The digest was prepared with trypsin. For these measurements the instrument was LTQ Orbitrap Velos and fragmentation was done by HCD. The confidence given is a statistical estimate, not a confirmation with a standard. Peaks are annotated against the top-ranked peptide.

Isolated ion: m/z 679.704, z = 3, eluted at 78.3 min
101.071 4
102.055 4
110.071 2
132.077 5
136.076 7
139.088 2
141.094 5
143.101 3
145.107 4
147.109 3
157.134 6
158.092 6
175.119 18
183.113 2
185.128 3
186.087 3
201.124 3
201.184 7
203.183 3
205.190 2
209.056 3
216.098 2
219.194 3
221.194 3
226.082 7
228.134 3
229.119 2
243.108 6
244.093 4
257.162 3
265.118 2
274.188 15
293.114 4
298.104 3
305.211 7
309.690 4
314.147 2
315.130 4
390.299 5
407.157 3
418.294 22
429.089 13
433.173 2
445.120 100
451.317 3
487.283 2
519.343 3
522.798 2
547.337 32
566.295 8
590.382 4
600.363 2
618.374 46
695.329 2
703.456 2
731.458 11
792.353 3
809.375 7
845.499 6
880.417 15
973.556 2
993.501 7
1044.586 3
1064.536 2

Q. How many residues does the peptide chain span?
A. It has 15 residues.

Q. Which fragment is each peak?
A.
175.119 → y1 +R
274.188 → y2 +V
566.295 → y4 +YE
695.329 → y5 +E
809.375 → y6 +N
880.417 → y7 +A
993.501 → y8 +I
1064.536 → y9 +A
418.294 → b1 +[+304.2054]-I
547.337 → b2 +E
618.374 → b3 +A
731.458 → b4 +I
845.499 → b5 +N
973.556 → b6 +Q
1044.586 → b7 +A
158.092 → y1-NH3
257.162 → y2-NH3
792.353 → y6-NH3
600.363 → b3-H2O
390.299 → a1
519.343 → a2
590.382 → a3
703.456 → a4
157.134 → internal AI-CO
185.128 → internal AI
186.087 → internal AN
201.124 → internal EV-CO
216.098 → internal NE-CO
226.082 → internal NE-H2O
228.134 → internal IN
229.119 → internal EV
243.108 → internal NQ
244.093 → internal NE
265.118 → internal EY-CO
293.114 → internal EY
314.147 → internal NQA
315.130 → internal ANE
407.157 → internal NEY
101.071 → immonium Q
102.055 → immonium E
136.076 → immonium Y
305.211 → intact tag

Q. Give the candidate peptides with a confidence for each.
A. [+304.2054]-IEAINQAIANEYEVR - 0.99